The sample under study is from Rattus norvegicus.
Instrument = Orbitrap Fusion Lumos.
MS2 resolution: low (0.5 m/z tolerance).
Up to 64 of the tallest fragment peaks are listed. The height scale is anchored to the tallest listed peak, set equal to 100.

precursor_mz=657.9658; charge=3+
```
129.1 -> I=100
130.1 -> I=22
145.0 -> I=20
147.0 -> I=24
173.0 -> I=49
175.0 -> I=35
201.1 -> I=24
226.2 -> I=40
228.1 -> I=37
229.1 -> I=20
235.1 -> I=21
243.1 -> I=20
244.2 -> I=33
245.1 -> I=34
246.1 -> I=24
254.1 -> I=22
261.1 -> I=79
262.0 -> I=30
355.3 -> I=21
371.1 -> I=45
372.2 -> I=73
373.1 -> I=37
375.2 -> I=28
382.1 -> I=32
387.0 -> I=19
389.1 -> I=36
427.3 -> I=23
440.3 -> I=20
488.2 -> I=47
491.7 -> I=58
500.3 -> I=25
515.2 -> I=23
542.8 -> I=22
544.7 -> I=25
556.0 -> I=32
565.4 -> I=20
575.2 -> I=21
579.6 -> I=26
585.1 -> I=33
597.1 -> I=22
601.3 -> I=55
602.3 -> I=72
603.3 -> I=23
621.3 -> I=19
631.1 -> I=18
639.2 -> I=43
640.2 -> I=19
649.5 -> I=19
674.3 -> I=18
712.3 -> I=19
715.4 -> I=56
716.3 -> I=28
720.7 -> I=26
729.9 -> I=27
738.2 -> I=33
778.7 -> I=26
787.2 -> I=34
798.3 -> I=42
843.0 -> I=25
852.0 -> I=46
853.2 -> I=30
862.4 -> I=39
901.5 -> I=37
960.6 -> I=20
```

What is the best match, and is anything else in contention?
* M(ox)SM(ox)KEVDEQM(ox)LNVQNK (prob. 99%)

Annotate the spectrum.
129.1: y1-H2O
261.1: y2
602.3: y5
491.7: b8^2
715.4: y6
488.2: y4
371.1: y3-H2O
639.2: b5
862.4: y7
389.1: y3
738.2: b6
382.1: b3
556.0: b9^2
853.2: b7
716.3: y6 13C
147.0: y1
603.3: y5 13C
427.3: b7^2
235.1: b2
243.1: y2-H2O
640.2: b5 13C